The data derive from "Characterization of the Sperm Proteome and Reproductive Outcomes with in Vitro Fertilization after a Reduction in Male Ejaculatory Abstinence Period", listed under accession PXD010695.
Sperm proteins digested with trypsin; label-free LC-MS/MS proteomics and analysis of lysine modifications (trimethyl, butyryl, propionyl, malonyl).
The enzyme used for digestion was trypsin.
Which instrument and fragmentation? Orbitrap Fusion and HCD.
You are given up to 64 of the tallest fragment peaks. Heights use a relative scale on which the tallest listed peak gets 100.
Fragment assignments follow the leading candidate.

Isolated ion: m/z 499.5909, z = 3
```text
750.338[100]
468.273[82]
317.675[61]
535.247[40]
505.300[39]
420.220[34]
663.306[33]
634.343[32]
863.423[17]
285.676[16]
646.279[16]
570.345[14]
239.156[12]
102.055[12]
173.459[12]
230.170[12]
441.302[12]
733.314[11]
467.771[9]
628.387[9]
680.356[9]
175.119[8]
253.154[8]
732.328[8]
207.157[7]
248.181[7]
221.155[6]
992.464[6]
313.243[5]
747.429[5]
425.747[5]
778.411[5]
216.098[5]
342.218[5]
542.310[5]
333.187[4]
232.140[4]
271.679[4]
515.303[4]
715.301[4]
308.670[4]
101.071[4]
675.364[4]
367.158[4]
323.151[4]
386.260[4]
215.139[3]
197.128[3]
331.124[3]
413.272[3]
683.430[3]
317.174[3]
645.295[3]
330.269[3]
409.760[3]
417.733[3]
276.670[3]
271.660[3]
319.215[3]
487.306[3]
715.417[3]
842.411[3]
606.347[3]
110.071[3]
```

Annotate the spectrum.
175.119 -> y1+ +R; 232.140 -> y2+ +G; 333.187 -> y3+ +T; 420.220 -> y4+ +S; 535.247 -> y5+ +D; 663.306 -> y6+ +Q; 750.338 -> y7+ +S; 863.423 -> y8+ +L; 992.464 -> y9+ +E; 675.364 -> y10++ +K[+229.1629]; 505.300 -> b2+ +M[+15.9949]K[+229.1629]; 253.154 -> b2++; 634.343 -> b3+ +E; 317.675 -> b3++; 747.429 -> b4+ +L; 417.733 -> b5++ +S; 645.295 -> y6-H2O+; 646.279 -> y6-NH3+; 323.151 -> y6-H2O++; 732.328 -> y7-H2O+; 733.314 -> y7-NH3+; 367.158 -> y7-NH3++; 441.302 -> b2-CH4SO+; 570.345 -> b3-CH4SO+; 308.670 -> b3-H2O++; 683.430 -> b4-CH4SO+; 606.347 -> a3+; 216.098 -> internal SQ; 331.124 -> internal SQD; 487.306 -> internal K[+229.1629]E; 101.071 -> imm Q; 102.055 -> imm E; 230.170 -> cleaved tag

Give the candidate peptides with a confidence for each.
M[+15.9949]K[+229.1629]ELSQDSTGR
Conf.: confident

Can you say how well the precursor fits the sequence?
The m/z calculates to 499.5907, so the error is +0.3 ppm.

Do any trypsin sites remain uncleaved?
The chain stayed uncut after K2, which makes 1.

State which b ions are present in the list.
b2, b3, b4 and b5.